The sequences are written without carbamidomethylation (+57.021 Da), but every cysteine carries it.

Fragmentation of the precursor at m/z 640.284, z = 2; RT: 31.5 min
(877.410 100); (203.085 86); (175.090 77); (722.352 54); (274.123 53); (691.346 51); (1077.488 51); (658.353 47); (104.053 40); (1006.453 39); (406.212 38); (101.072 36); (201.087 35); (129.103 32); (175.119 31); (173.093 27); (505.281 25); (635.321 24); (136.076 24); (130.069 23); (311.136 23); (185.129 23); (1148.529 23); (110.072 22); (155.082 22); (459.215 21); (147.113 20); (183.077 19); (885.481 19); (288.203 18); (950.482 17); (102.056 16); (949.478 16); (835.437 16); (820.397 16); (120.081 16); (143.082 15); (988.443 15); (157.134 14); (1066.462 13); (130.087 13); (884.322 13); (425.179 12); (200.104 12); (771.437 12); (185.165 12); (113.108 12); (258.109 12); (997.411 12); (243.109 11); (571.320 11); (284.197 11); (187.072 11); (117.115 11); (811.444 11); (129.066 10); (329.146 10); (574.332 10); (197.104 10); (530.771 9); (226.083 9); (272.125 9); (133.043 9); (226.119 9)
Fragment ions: y1 (147.11), y3 (406.21), y4 (505.28), y6 (691.35), y8 (877.41), y9 (1006.45), y10 (1077.49), y11 (1148.53), b2 (203.09), b3 (274.12), y1-18 (129.10), y1-17 (130.09), y9-18 (988.44), a2 (175.09), int(AA) (143.08), int(AE-28) (173.09), int(AE-18) (183.08), int(EG) (187.07), int(AE) (201.09), int(AEG) (258.11), int(AAE) (272.13), int(AAEG) (329.15), immonium E (102.06), immonium M (104.05), immonium C(cam) (133.04)
Sequence: MAAEGEGEVCVK [99%]
Modified residues: only the fixed ones
Calculated mass: 1278.5584 Da
Explained intensity: 54%
Taxon: Homo sapiens
Neutral mass: 1278.553 Da
Order not shown by the fragments: G5-E6, G7-E8, C10-V11

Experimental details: This sample is of Homo sapiens origin. Conditions of this sample: material: kidney tissue; method: LC-MS/MS, Q Exactive HF. Tandem mass spectra were obtained by HCD.